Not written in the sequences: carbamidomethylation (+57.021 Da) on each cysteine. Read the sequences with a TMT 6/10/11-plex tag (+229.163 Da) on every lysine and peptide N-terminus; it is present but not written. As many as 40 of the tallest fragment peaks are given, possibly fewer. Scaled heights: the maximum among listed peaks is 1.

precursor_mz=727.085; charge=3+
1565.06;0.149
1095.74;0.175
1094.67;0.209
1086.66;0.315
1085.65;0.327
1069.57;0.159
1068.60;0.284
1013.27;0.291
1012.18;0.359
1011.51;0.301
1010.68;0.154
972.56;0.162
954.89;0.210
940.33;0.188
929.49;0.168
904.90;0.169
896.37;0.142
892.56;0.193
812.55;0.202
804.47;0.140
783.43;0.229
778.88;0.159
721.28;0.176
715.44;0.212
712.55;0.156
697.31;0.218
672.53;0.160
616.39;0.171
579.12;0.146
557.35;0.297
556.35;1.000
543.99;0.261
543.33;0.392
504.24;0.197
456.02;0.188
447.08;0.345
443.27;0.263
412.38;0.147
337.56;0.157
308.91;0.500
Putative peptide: AAALPAVSLAPGSLDSTRPR
Chance of being right: 90%
PTMs: only the fixed ones; Formula: C92[13C]4H164N27[15N]O29; Calculated monoisotopic mass: 2178.2324 Da; Intensity explained: 56%; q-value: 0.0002; Source protein: Uncharacterized protein (PAPYR_1397, A0ABQ8UVR7); Location: 179-198
Fragment matches: 616.39 -> y5; 308.91 -> y5^2+; 1085.65 -> y10; 543.33 -> y10^2+; 579.12 -> y11^2+ +A; 812.55 -> y16^2+; 904.90 -> y18^2+ +AL; 940.33 -> y19^2+ +A; 443.27 -> b3 +AAA; 556.35 -> b4 +L; 412.38 -> b7^2+ +PAV; 456.02 -> b8^2+ +S; 1094.67 -> b10 +LA; 954.89 -> b18^2+; 1068.60 -> y10-NH3; 892.56 -> b8-H2O; 721.28 -> precursor-H2O^3+; 557.35 -> b4 M+1; 1069.57 -> y10-NH3 M+1; 1095.74 -> b10 M+1

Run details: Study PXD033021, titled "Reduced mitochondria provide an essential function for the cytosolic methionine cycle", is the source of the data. Taxon: Paratrimastix pyriformis. The sample: material: cells; tmt channels: differential centrifugation subcellular fractions (LOPIT). Proteolysis was carried out with trypsin. Peptides were fragmented with CID and the spectra were recorded on Orbitrap Fusion. Fragment tolerance: 0.5 m/z.